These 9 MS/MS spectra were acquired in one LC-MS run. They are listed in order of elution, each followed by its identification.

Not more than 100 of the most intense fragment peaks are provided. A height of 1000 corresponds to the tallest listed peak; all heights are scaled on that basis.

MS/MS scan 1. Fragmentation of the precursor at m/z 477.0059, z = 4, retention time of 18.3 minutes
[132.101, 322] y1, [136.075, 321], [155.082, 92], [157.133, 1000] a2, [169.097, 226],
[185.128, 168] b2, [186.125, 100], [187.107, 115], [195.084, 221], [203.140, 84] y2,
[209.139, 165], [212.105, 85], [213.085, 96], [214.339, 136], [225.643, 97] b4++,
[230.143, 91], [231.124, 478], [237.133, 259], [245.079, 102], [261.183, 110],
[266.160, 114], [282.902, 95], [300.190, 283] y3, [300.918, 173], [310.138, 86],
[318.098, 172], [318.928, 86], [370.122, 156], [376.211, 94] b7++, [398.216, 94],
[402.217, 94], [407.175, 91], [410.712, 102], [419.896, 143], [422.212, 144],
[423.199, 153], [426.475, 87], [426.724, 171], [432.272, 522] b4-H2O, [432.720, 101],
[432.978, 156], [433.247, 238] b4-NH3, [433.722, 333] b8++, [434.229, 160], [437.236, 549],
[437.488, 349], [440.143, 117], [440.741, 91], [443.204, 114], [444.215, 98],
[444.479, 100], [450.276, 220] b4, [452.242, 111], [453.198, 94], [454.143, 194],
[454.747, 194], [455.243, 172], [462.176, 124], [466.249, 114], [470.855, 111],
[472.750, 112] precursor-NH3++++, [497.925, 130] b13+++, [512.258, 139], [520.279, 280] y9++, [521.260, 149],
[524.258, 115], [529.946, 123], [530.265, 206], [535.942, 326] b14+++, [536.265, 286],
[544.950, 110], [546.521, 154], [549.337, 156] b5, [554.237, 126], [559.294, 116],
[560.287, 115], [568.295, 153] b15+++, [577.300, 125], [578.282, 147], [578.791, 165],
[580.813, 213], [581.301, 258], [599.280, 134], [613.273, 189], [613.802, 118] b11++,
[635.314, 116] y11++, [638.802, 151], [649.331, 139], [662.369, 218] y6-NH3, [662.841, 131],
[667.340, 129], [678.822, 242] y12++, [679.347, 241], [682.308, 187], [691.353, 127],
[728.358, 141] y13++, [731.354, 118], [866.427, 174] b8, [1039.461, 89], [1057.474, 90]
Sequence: ALKHVSDDMKTHKNPAL
Certainty: 0.99
Modifications: none
Molecular formula: C82H137N25O25S
Explained intensity: 32%
Bonds covered: 11 of 16
Stretches of unproven order: A1-L2, K3-H4, M9-T11, H12-K13

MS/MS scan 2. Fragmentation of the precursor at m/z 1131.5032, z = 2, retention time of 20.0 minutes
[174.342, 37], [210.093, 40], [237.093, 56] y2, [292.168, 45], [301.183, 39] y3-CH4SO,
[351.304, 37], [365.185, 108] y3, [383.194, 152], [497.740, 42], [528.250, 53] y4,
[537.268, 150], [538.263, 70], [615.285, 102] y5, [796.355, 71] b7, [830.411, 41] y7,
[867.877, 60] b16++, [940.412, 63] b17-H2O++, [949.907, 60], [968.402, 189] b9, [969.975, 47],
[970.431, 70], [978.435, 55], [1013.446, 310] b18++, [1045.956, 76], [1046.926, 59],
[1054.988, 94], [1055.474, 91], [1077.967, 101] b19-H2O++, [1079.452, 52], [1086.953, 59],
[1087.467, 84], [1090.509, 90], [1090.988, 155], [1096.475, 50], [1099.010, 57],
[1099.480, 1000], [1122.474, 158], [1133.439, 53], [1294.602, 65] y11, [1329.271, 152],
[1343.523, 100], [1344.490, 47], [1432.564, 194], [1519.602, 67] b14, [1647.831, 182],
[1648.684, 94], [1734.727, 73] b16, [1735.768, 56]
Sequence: SSTSYNRGDSTFESKSYKM(ox)A
Certainty: 0.90
Modifications: oxidation on M19
Molecular formula: C94H144N26O37S
Explained intensity: 27%
Bonds covered: 8 of 19
Stretches of unproven order: S1-R7, G8-D9, S10-E13, M19-A20

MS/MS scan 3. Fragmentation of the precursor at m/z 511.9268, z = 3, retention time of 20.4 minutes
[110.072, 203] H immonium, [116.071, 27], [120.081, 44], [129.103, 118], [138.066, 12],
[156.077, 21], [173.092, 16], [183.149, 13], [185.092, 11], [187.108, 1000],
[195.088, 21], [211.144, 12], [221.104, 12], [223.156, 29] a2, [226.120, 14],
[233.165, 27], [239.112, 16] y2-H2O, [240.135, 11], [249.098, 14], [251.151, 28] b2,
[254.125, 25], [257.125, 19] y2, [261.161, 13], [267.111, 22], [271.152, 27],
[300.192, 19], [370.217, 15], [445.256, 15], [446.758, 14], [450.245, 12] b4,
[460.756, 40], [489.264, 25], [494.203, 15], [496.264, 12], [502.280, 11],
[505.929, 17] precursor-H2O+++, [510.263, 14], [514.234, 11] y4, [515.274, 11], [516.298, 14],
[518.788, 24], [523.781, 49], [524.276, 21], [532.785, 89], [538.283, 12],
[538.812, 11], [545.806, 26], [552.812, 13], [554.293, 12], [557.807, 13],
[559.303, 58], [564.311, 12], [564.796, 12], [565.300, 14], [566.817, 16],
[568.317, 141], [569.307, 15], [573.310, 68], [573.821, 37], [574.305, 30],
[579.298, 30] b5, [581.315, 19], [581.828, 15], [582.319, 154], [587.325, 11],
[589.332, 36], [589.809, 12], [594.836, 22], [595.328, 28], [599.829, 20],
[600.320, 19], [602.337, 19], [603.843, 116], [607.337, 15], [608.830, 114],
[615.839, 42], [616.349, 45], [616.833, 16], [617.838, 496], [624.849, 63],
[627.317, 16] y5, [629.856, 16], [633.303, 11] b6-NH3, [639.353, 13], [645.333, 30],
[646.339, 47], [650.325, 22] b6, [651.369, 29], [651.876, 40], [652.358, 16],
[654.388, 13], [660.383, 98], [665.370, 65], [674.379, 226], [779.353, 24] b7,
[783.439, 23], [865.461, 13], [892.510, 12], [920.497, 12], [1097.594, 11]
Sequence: HLQAEAEKLEQHT
Certainty: 0.90
Modifications: none
Molecular formula: C65H104N20O23
Explained intensity: 9%
Bonds covered: 8 of 12
Stretches of unproven order: H1-L2, Q3-A4, E10-Q11, H12-T13

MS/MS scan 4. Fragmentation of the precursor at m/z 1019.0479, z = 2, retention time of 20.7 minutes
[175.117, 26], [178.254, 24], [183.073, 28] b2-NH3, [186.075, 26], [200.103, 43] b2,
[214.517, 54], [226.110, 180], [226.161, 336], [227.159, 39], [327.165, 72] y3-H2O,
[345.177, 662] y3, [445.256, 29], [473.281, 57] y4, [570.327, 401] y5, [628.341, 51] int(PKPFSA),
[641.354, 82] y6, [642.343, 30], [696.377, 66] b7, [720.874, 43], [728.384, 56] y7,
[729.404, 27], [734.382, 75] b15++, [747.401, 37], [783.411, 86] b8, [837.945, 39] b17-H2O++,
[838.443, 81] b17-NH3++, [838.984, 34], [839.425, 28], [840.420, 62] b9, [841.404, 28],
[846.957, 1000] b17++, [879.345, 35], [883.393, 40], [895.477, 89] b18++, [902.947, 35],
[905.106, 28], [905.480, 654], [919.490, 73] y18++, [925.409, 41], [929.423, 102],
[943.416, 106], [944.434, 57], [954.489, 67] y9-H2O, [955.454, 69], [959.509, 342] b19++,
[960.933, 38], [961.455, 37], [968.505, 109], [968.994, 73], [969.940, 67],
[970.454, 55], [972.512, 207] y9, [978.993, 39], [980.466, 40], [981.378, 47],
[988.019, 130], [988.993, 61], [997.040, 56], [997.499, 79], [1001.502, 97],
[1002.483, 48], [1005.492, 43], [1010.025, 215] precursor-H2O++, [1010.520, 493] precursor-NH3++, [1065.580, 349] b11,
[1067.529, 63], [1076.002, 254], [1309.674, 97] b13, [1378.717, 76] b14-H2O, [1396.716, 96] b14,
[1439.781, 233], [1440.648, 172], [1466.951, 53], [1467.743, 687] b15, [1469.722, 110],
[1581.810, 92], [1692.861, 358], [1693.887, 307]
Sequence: AQSGPVRSGPKPFSAPKPQT
Certainty: 0.99
Modifications: none
Molecular formula: C90H145N27O27
Explained intensity: 54%
Bonds covered: 12 of 19
Stretches of unproven order: A1-Q2, S3-R7, P10-K11, P12-F13

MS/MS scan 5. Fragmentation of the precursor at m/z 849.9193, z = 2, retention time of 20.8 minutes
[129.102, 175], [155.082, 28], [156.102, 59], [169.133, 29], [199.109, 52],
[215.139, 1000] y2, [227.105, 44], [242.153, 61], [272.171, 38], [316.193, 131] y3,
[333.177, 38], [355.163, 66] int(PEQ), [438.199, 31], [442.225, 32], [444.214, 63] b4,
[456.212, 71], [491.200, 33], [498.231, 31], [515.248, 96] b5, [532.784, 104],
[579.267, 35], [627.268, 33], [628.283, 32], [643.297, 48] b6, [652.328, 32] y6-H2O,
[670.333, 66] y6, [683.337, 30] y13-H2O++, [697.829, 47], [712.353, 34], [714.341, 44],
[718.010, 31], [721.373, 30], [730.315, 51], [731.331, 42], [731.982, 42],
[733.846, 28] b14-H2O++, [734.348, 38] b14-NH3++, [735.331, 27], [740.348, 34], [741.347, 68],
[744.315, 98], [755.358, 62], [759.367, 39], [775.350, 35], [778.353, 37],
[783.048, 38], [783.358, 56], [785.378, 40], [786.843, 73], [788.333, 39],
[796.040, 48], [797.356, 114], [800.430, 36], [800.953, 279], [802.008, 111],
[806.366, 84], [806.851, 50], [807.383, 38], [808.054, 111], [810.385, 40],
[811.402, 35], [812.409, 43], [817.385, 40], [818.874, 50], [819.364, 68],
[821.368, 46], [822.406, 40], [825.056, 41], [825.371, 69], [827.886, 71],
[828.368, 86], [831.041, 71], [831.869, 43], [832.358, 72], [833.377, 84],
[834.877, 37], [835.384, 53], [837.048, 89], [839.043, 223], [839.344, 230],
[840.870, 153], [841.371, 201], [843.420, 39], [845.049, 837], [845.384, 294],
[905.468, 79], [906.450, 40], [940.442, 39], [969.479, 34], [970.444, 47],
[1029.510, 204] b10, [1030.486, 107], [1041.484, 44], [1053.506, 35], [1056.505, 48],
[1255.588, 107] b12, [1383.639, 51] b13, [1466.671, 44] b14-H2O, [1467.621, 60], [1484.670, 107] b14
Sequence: SDLQAQSKGNPEQTPV
Certainty: 0.90
Modifications: none
Molecular formula: C70H115N21O28
Explained intensity: 25%
Bonds covered: 7 of 15
Stretches of unproven order: S1-Q4, S7-N10, P11-E12, P15-V16

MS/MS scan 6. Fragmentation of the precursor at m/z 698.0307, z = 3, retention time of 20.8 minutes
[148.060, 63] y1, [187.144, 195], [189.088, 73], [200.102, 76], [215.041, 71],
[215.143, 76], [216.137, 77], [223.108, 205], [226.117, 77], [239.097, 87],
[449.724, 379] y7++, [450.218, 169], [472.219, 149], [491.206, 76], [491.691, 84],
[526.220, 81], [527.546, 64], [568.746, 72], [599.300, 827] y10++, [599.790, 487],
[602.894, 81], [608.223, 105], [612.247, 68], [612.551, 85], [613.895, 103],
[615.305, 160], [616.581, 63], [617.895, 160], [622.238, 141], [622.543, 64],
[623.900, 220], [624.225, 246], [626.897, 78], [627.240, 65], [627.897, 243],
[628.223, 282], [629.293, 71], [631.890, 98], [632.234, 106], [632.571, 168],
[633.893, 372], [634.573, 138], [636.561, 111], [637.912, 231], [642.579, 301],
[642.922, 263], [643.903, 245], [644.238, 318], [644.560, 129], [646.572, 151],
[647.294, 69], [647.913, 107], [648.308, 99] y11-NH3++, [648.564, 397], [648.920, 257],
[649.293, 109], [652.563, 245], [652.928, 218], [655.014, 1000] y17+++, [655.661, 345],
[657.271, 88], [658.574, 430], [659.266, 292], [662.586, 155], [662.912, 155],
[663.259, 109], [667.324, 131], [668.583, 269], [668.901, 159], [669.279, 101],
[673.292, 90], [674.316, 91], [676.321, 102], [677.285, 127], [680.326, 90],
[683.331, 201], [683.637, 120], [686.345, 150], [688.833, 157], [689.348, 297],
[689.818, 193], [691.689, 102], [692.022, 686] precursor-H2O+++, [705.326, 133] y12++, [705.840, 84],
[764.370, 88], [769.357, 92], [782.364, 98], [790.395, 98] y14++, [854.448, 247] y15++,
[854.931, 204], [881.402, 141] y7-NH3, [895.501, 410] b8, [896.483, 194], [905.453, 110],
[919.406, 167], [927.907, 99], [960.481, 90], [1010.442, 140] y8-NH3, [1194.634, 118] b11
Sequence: EVRKAVPDAVESRYSRTE
Certainty: 0.90
Modifications: none
Molecular formula: C88H146N28O31
Explained intensity: 24%
Bonds covered: 7 of 17
Stretches of unproven order: V2-R3, A5-V6, P7-D8, A9-E11, S12-T17

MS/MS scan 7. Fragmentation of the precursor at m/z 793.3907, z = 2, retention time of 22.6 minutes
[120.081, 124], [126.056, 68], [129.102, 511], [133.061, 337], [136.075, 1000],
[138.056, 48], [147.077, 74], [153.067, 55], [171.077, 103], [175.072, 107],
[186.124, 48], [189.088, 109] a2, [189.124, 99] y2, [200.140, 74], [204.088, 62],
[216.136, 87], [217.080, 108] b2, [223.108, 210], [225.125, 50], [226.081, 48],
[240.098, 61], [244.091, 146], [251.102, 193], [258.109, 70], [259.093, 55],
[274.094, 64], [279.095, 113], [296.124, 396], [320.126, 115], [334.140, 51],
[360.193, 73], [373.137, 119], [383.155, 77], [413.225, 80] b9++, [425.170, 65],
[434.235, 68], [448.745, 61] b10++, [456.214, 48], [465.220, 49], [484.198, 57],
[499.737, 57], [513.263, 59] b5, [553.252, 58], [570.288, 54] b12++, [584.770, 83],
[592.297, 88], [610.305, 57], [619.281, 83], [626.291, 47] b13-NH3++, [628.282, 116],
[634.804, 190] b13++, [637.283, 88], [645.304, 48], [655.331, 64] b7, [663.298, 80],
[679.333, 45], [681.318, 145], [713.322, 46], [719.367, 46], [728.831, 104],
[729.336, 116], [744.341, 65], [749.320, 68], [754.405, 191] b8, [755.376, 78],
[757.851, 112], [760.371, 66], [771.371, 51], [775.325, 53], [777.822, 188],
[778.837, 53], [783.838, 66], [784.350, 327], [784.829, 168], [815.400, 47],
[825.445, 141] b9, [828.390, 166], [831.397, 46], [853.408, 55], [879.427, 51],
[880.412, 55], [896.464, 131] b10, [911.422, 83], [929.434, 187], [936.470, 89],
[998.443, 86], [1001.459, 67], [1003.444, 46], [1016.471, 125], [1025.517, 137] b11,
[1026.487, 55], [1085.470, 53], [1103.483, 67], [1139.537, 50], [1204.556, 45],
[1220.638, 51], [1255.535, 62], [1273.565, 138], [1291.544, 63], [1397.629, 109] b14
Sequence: SEAKPAAVAAENEEIG
Certainty: 0.90
Modifications: none
Molecular formula: C66H108N18O27
Explained intensity: 15%
Bonds covered: 10 of 15
Stretches of unproven order: S1-E2, A3-P5, I15-G16
Probably co-isolated: SSYSKQFTSSTSYN/2 at m/z 793.85, with y1 133.061, y2 296.124, y3 383.155, y4 484.198, b6 681.318, b8 929.434

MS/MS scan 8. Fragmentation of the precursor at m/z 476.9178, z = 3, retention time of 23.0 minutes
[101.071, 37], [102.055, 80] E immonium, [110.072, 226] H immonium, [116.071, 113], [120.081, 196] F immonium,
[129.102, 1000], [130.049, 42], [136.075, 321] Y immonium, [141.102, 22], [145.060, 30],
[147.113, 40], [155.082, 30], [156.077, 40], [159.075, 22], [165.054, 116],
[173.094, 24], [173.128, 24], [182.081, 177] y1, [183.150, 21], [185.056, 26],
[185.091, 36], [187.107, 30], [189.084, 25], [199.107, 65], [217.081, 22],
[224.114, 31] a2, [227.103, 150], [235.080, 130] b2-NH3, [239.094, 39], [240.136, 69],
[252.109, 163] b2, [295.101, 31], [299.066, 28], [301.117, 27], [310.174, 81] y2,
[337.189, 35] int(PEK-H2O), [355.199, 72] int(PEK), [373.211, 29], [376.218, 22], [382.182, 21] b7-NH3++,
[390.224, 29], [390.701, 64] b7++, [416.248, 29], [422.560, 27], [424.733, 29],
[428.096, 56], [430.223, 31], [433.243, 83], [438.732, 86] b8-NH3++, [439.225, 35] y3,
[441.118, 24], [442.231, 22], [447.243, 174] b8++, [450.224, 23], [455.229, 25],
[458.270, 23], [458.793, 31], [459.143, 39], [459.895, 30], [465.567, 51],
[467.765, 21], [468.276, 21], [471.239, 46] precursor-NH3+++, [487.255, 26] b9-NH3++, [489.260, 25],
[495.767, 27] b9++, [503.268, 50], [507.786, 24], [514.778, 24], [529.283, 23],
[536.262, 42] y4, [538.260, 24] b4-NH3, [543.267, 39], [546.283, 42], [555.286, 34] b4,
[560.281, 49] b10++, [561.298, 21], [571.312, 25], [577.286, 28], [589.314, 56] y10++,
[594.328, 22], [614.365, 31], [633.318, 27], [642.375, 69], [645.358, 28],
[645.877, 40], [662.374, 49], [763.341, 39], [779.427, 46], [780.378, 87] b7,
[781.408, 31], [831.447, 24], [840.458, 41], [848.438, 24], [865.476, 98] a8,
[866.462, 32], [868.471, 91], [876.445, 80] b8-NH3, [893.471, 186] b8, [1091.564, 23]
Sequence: NHFRPAGLPEKY
Certainty: 0.99
Modifications: none
Molecular formula: C66H97N19O17
Explained intensity: 42%
Bonds covered: 7 of 11
Stretches of unproven order: N1-H2, F3-R4, P5-G7

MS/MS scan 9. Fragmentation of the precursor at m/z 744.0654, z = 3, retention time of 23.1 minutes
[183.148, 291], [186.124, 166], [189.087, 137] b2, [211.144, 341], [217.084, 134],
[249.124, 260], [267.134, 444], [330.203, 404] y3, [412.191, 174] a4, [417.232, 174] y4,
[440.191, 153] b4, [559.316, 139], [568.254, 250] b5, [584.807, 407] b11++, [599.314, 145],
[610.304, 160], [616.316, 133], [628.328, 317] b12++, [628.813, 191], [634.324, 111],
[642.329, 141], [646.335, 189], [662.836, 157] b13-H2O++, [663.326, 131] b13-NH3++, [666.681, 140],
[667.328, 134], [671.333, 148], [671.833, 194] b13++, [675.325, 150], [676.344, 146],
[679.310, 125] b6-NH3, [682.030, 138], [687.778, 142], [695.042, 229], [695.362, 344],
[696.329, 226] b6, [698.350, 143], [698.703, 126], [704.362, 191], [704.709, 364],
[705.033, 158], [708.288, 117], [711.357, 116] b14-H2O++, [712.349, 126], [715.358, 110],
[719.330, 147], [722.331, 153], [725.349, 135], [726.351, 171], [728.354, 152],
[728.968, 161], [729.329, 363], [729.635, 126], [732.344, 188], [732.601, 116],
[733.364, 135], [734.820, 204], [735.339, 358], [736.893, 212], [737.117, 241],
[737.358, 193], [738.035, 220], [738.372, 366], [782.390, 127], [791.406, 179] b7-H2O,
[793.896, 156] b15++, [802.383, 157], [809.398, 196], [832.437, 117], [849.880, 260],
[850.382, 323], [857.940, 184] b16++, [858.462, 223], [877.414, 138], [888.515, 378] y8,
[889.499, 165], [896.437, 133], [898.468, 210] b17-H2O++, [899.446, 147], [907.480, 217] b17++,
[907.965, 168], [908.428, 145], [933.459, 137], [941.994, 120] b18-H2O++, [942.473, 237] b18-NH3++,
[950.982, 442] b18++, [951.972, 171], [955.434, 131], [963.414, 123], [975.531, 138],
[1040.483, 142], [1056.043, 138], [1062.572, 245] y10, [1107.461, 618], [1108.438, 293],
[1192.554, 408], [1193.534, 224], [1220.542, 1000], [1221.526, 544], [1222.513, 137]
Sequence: TSNHQKISSGKSSPFKVSPLT
Certainty: 0.99
Modifications: none
Molecular formula: C97H160N28O32
Explained intensity: 25%
Bonds covered: 11 of 20
Stretches of unproven order: T1-S2, N3-H4, I7-K11, P14-F15, P19-T21

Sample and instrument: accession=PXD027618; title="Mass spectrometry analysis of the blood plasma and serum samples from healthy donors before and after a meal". Sample origin: Homo sapiens. Conditions of this sample: material: blood serum; clinical group: healthy; extract: endogenous peptides (below 10 kDa ultrafiltrate, C18 desalted). These peptides were analyzed without prior protease digestion. The mass spectrometer was Q Exactive HF.